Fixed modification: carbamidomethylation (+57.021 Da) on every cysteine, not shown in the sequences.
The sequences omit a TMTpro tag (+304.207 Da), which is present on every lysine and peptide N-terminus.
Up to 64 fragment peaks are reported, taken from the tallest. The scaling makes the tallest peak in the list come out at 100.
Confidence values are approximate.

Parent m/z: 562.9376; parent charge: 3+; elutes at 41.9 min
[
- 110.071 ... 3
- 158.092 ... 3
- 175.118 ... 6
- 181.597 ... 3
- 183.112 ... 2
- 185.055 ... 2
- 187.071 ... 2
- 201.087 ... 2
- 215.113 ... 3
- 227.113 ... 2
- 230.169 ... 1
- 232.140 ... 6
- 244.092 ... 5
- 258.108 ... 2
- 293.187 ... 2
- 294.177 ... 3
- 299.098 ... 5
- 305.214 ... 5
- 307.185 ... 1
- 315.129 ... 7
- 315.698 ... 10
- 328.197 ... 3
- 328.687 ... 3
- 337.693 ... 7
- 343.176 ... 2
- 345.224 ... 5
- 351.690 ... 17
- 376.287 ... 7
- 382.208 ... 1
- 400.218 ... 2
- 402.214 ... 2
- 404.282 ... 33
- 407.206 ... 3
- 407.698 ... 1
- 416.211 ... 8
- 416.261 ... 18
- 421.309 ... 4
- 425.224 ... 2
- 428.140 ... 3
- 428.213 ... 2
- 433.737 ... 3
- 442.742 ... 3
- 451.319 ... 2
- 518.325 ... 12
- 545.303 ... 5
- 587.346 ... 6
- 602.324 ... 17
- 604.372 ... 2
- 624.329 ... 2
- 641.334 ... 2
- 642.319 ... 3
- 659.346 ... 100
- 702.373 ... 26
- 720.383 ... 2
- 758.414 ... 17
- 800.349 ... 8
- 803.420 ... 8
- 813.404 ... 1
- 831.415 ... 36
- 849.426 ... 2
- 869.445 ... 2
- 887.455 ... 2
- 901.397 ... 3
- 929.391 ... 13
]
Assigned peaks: y1 (175.118), y2 (232.140), y3 (345.224), y4 (416.261), y5 (545.303), y6 (602.324), y7 (659.346), y8 (758.414), y9 (887.455), b1 (404.282), b2 (518.325), b4 (800.349), b5 (929.391), y1-NH3 (158.092), y2-NH3 (215.113), y3-NH3 (328.197), y7-H2O (641.334), y7-NH3 (642.319), y9-H2O (869.445), b3-H3PO4 (587.346), b4-H3PO4 (702.373), b5-H3PO4 (831.415), a1 (376.287), a5 (901.397), internal GE (187.071), internal EA (201.087), internal GGE (244.092), internal GEA (258.108), internal GGEA (315.129), tag ion (305.214)
Best candidate: VNS(ph)DEVGGEALGR (99%)
Formula: C60[13C]7H113N18[15N]2O28P
Theoretical neutral mass: 1685.7946 Da
Error: -2.2 ppm
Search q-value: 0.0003
Neutral mass: 1685.791 Da

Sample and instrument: The material is from Mus musculus. The study asks which genetic factors drive protein phosphorylation across genetically diverse mice. Heart, kidney and liver from one male and one female mouse of each of 58 Collaborative Cross strains were profiled for proteins, phosphopeptides and transcripts. Phosphorylation QTL were mapped and mediation analysis identified kinases and other regulators. Each run is a TMT multiplex of many mice. Recorded for this sample: strain: Collaborative Cross strains (mixed in multiplex); material: heart; treatment: fasted 6 hours; extract: Fe-NTA phosphopeptide enrichment; multiplexed samples: male and female mice of 58 Collaborative Cross strains plus pooled reference. Digestion: trypsin. Fragmentation was done with HCD.